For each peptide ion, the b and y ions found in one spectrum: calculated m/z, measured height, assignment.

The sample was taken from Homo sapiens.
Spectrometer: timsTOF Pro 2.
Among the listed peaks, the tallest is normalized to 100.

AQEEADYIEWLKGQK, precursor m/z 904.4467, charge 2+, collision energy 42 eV
759.451/100 [y6]; 332.193/98 [y3]; 329.146/81 [b3]; 644.252/76 [b6]; 458.188/73 [b4];
1164.641/67 [y9]; 1479.748/66 [y12]; 920.400/65 [b8]; 1001.578/64 [y8]; 1350.705/59 [y11];
888.494/59 [y7]; 460.288/57 [y4]; 573.372/54 [y5]; 807.316/54 [b7]; 1348.606/45 [b11];
1235.521/33 [b10]; 1608.790/24 [y13]

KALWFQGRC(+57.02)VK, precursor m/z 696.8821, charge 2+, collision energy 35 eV
1080.541/100 [y8]; 894.461/79 [y7]; 619.334/68 [y5]; 646.371/61 [b5]; 406.212/59 [y3];
313.223/56 [b3]; 562.313/54 [y4]; 499.303/48 [b4]; 747.393/43 [y6]; 987.552/32 [b8];
1193.625/30 [y9]; 1264.662/24 [y10]

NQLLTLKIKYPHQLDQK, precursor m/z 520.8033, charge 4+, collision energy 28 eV
275.171/100 [y2]; 384.704/91 [y6++]; 578.809/66 [y9++]; 356.193/61 [b3]; 699.399/56 [y11++];
433.230/44 [y7++]; 631.341/41 [y5]; 865.453/40 [y7]; 635.351/37 [y10++]; 903.517/36 [b15++];
1028.516/32 [y8]; 768.400/31 [y6]; 390.198/28 [y3]; 806.464/23 [y13++]; 570.325/22 [b5];
514.762/18 [y8++]; 469.277/16 [b4]

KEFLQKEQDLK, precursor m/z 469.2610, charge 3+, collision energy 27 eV
518.297/100 [b4]; 639.340/42 [y10++]; 444.743/40 [y7++]; 260.197/34 [y2]; 573.793/34 [b9++];
774.451/34 [b6]; 503.282/31 [y4]; 574.819/30 [y9++]; 760.420/27 [y6]; 452.250/22 [b7++];
1001.563/19 [y8]; 501.285/18 [y8++]; 646.356/16 [b5]; 888.479/16 [y7]; 405.213/15 [b3];
903.493/15 [b7]; 632.325/14 [y5]; 630.335/6 [b10++]

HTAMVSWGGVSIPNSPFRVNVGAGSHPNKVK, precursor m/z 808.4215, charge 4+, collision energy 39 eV
1003.040/100 [y19++]; 464.211/57 [b9++]; 513.745/42 [b10++]; 809.463/27 [y7]; 557.261/22 [b11++];
813.371/22 [b7]; 811.393/21 [b16++]; 870.393/20 [b8]; 407.189/20 [b7++]; 1209.654/19 [y24++];
866.484/18 [y8]; 1181.143/17 [y23++]; 239.114/17 [b2]; 1113.515/17 [b11]; 762.867/17 [b15++];
488.319/16 [y4]; 897.492/16 [y17++]; 1103.098/15 [y21++]; 954.514/15 [y18++]; 547.309/15 [y11++];
994.543/14 [y10]; 585.372/14 [y5]; 627.292/14 [b6]; 435.700/13 [b8++]; 1226.599/13 [b12];
731.916/12 [y14++]; 853.976/12 [y16++]; 1059.582/10 [y20++]; 722.431/10 [y6]; 937.521/9 [y9];
1026.483/9 [b10]; 540.260/8 [b5]; 1093.611/3 [y11]; 1461.264/2 [y28++]; 927.414/2 [b9]